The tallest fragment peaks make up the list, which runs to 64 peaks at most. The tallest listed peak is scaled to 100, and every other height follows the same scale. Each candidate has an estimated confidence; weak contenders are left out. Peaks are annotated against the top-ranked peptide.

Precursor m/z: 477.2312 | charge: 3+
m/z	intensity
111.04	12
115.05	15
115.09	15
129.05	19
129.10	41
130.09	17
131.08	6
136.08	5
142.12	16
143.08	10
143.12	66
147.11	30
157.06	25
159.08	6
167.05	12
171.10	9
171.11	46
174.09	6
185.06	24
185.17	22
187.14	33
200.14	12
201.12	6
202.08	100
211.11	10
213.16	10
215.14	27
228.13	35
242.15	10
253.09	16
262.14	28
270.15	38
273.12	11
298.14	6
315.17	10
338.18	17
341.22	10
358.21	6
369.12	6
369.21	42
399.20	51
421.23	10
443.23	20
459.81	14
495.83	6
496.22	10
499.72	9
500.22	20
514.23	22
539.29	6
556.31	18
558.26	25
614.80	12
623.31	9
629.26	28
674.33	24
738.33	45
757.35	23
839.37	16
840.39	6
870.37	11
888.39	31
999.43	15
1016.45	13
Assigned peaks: 147.11 y1 +K; 262.14 y2 +D; 399.20 y3 +H; 514.23 y4 +D; 629.26 y5 +D; 757.35 y6 +K; 888.39 y7 +M; 1016.45 y8 +Q; 558.26 y9^2 +V; 614.80 y10^2 +I; 202.08 b2 +SN; 315.17 b3 +I; 129.10 y1-18; 130.09 y1-17; 496.22 y4-18; 999.43 y8-17; 499.72 y8-18^2; 500.22 y8-17^2; 185.06 b2-17; 298.14 b3-17; 174.09 a2; 341.22 internal IVQ
Top candidate: SNIVQMKDDHDK
Confidence: 99%
Elemental formula: C58H96N18O22S
Organism: Homo sapiens
Neutral mass: 1428.672 Da
Residues whose order the peaks leave open: S1-N2

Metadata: The sample was sourced from Homo sapiens. MS/MS fragmentation: HCD.